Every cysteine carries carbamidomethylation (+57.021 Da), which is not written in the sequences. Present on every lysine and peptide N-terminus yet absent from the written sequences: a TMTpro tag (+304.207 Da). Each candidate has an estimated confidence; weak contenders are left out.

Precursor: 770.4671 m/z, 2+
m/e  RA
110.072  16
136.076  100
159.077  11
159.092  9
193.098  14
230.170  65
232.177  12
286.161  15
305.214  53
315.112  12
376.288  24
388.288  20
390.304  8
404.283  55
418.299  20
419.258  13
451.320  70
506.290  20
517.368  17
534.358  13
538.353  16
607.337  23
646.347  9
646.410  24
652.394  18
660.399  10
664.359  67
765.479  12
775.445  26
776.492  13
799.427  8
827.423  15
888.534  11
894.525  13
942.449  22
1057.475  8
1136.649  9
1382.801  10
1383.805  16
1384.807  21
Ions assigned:
451.320,y1
538.353,y2
652.394,y3
765.479,y4
894.525,y5
1136.649,y7
404.283,b1
517.368,b2
646.410,b3
775.445,b4
888.534,b5
376.288,a1
305.214,tag ion
Call: VIEELNSK (99%)
PTMs: only the fixed ones
Calculated mass: 1538.9165 Da
Precursor mass error: +2.0 ppm
Intensity explained: 38%
Bond coverage: 7 of 7
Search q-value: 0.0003
Observed mass: 1538.920 Da
Stretches of unproven order: none

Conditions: Biological source: Arabidopsis thaliana. Sample details: material: seedlings; medium: MS solid medium. Enzyme: trypsin. The peptide ions were fragmented by HCD; the mass spectrometer was Q Exactive HF.